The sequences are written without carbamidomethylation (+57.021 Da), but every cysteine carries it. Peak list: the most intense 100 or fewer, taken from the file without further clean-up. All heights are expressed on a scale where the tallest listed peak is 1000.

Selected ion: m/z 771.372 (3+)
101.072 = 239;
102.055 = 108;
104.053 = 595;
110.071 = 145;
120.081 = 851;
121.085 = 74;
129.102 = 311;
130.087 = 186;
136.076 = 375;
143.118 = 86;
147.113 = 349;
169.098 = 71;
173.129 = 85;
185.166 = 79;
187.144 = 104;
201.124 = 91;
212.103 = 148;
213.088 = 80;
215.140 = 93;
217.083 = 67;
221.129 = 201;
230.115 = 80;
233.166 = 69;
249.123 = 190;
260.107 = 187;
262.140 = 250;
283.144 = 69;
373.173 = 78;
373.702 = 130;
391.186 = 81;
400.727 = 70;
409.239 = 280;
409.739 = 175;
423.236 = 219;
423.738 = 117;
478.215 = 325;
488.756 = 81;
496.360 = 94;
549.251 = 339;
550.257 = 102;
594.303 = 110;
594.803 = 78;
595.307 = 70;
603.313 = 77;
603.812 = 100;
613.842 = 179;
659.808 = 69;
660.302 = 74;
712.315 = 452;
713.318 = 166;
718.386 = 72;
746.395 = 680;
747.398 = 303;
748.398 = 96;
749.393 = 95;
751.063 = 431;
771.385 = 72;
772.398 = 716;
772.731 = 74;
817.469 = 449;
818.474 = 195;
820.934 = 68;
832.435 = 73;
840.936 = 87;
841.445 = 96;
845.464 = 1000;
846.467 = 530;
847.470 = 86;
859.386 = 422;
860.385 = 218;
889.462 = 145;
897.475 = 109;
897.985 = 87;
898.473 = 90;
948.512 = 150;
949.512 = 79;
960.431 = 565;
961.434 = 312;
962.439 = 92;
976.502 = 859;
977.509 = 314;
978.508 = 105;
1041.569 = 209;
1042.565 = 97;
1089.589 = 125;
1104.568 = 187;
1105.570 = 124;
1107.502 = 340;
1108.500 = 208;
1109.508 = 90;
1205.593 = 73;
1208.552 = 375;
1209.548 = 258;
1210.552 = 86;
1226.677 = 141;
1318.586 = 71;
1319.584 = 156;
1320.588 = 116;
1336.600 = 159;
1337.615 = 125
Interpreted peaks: Q immonium at 101.072 | E immonium at 102.055 | M immonium at 104.053 | F immonium at 120.081 | F immonium isotope at 121.085 | y1-H2O+ at 129.102 | y1-NH3+ at 130.087 | Y immonium at 136.076 | y1+ at 147.113 | int. QT-H2O at 212.103 | int. SE at 217.083 | int. TF-CO at 221.129 | int. QT at 230.115 | a2+ at 233.166 | int. TF at 249.123 | int. MQ at 260.107 | y2+ at 262.140 | y3-H2O+ at 373.173 | b7++ at 373.702 | y3+ at 391.186 | b8++ at 423.236 | b8++ isotope at 423.738 | y4+ at 478.215 | b9++ at 488.756 | y5+ at 549.251 | y5+ isotope at 550.257 | b11-H2O++ at 594.303 | b11-H2O++ isotope at 594.803 | b11-H2O++ 2nd isotope at 595.307 | b11++ at 603.313 | b11++ isotope at 603.812 | y11-H2O++ at 659.808 | y6+ at 712.315 | y6+ isotope at 713.318 | b7+ at 746.395 | b7+ isotope at 747.398 | b7+ 2nd isotope at 748.398 | a8+ at 817.469 | a8+ isotope at 818.474 | b8+ at 845.464 | b8+ isotope at 846.467 | b8+ 2nd isotope at 847.470 | y7+ at 859.386 | y7+ isotope at 860.385 | a9+ at 948.512 | a9+ isotope at 949.512 | y8+ at 960.431 | y8+ isotope at 961.434 | y8+ 2nd isotope at 962.439 | b9+ at 976.502 | b9+ isotope at 977.509 | b9+ 2nd isotope at 978.508 | b10+ at 1104.568 | b10+ isotope at 1105.570 | y9+ at 1107.502 | y9+ isotope at 1108.500 | y9+ 2nd isotope at 1109.508 | y10+ at 1208.552 | y10+ isotope at 1209.548 | y10+ 2nd isotope at 1210.552 | y11-H2O+ at 1318.586 | y11-NH3+ at 1319.584 | y11-NH3+ isotope at 1320.588 | y11+ at 1336.600 | y11+ isotope at 1337.615
Assignment: FLRAGSNVMQTFTFYASEDK (99%)
Modifications: none
Intensity explained: 77%
Measured neutral mass: 2311.094 Da
Residues the ladder does not order: F1-N7

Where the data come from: The biological material was derived from Homo sapiens. The sample: method: Q Exactive, LC-MS/MS. Fragmentation method: HCD.